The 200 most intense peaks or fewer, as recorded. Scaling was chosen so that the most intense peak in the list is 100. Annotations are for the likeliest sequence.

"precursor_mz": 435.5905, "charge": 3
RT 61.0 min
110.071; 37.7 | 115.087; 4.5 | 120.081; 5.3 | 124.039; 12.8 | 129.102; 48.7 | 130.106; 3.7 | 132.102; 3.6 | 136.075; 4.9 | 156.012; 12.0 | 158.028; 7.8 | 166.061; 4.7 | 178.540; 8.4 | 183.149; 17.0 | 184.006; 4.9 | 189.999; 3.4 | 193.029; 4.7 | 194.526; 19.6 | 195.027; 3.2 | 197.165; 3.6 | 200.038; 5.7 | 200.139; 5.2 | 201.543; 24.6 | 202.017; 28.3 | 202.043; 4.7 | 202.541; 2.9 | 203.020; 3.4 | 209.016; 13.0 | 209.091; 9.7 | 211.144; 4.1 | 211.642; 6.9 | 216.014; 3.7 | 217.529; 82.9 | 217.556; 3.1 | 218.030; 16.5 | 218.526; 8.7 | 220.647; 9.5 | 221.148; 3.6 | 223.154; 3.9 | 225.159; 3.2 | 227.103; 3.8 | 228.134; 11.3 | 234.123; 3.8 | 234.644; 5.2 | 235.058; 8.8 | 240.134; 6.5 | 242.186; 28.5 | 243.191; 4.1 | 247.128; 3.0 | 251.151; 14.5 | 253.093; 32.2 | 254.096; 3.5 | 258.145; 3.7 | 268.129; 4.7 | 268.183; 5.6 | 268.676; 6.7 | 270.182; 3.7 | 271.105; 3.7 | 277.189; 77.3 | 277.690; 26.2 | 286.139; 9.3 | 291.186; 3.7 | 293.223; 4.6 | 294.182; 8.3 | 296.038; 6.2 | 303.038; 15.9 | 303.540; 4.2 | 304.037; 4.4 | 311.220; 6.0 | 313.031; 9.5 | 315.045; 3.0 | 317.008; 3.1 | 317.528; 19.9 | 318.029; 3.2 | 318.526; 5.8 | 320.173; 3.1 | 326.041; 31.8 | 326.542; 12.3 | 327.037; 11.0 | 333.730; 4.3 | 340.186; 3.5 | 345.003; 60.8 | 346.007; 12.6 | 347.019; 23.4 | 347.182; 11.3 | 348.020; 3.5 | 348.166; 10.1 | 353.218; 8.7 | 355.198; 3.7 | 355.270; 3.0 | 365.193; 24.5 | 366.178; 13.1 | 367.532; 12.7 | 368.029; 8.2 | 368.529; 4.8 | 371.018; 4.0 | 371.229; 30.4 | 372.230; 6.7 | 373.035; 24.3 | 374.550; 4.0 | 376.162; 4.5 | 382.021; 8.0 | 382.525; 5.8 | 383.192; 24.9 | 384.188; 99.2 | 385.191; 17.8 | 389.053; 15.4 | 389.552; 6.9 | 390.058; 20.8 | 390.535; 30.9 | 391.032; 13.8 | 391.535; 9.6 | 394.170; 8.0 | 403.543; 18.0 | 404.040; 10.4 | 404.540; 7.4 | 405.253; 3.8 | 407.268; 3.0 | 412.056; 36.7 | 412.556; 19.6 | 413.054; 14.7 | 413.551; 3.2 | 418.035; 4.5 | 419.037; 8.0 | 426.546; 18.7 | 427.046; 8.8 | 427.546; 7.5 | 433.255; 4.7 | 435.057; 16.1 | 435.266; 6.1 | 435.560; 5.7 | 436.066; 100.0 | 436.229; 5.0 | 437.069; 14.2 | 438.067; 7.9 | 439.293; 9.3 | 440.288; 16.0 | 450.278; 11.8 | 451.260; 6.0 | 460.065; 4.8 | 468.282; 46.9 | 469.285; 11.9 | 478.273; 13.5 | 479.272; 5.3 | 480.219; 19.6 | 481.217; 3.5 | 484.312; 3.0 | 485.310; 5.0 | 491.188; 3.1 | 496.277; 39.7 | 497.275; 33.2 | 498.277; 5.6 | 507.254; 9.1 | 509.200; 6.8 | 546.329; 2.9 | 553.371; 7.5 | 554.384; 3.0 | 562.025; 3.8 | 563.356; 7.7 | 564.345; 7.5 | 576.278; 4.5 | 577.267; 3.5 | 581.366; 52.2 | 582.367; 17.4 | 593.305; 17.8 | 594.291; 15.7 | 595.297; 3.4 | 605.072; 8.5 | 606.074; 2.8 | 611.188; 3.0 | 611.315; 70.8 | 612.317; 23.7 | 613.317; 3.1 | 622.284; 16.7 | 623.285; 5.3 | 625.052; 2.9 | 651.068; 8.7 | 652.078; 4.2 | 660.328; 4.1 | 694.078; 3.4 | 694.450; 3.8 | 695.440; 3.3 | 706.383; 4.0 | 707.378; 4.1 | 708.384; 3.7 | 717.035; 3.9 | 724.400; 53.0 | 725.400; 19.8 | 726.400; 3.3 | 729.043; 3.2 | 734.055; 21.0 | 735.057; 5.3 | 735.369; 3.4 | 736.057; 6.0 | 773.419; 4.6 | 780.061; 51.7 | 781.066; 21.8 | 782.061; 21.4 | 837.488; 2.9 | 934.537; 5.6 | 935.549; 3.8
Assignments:
110.071 → imm H
132.102 → y1
225.159 → b2-NH3
234.644 → b4++
240.134 → y4-H2O++
242.186 → b2
243.191 → b2 isotope
247.128 → y2
291.186 → b5++
340.186 → internal-EPI
353.218 → b3-H2O
355.198 → y9+++
365.193 → internal-NIH
366.178 → y3-H2O
371.229 → b3
372.230 → b3 isotope
384.188 → y3
385.191 → y3 isotope
440.288 → a4
451.260 → b4-NH3
468.282 → b4
469.285 → b4 isotope
480.219 → internal-NIHD
553.371 → a5
563.356 → b5-H2O
564.345 → b5-NH3
581.366 → b5
582.367 → b5 isotope
593.305 → y5-H2O
594.291 → y5-NH3
595.297 → y5-NH3 isotope
611.315 → y5
612.317 → y5 isotope
613.317 → y5 2nd isotope
694.450 → b6
706.383 → y6-H2O
707.378 → y6-NH3
708.384 → y6-NH3 isotope
724.400 → y6
725.400 → y6 isotope
726.400 → y6 2nd isotope
837.488 → y7
934.537 → y8
935.549 → y8 isotope
Top hit: LKEPILNIHDL
Confidence in the match: 99%
Modified residues: none
Precursor mass error: -0.2 ppm
Share of listed intensity explained: 29%
Backbone bonds with an ion: 8 of 10
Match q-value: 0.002
Source protein: Proteasome activator complex subunit 3 (PSME3, P61289)
Protein's organism: Homo sapiens
Order taken from the database: L1-K2, N7-I8

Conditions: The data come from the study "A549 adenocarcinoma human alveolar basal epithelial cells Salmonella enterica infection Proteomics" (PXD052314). The study's record names Escherichia coli and Homo sapiens. A549 cells infected with Salmonella enterica; MAPP proteasome-peptide isolation, proteasome pull-down and whole-cell extract; trypsin digestion for shotgun; label-free LC-MS/MS on Orbitrap Exploris 480. Conditions of this sample: strain: A549; material: cells. Protease treatment was omitted before the peptides were measured. Precursors were fragmented using HCD; instrument: Orbitrap Exploris 480.